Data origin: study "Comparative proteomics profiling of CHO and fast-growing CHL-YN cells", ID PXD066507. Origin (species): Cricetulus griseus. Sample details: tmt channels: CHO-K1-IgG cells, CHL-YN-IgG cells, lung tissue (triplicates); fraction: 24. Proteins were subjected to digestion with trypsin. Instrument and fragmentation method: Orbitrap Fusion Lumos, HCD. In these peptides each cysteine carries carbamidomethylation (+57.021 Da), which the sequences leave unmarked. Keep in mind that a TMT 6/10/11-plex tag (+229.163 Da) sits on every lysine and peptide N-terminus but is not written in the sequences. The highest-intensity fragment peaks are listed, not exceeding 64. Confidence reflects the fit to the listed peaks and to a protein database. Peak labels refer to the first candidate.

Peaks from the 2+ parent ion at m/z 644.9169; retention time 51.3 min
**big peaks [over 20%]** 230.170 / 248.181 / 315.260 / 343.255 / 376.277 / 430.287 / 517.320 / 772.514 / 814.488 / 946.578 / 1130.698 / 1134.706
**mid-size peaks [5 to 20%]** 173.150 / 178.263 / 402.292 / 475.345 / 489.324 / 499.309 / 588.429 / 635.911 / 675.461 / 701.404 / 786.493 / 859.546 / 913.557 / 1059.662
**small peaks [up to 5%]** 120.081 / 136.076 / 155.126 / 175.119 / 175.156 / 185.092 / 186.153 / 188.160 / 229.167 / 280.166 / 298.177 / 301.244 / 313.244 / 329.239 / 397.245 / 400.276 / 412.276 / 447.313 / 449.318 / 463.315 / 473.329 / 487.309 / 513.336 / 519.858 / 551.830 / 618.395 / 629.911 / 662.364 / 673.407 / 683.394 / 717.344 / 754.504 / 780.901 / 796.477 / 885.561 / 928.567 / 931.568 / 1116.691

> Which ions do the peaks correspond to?
185.092: internal SP
230.170: intact tag
280.166: internal PSL-H2O
298.177: internal PSL
315.260: a1
343.255: b1
376.277: y1
397.245: internal PSLV
402.292: a2
412.276: b2-H2O
430.287: b2
475.345: y2
489.324: a3
499.309: b3-H2O
517.320: b3
588.429: y3
635.911: parent-H2O^2
673.407: a5
675.461: y4
683.394: b5-H2O
701.404: b5
754.504: y5-H2O
772.514: y5
786.493: a6
796.477: b6-H2O
814.488: b6
859.546: y6
885.561: a7
913.557: b7
928.567: y7-H2O
946.578: y7

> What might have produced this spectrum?
LSSPSLVK (very strong, 99%)

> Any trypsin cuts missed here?
No site was missed.

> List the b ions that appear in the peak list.
b1, b2, b3, b5, b6 and b7.

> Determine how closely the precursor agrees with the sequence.
The theoretical value, m/z 644.9157, yields a relative error of +1.9 ppm.

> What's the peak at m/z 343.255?
The ion b1 gives the peak at m/z 343.255; it corresponds to the first residue (L), charge 1+.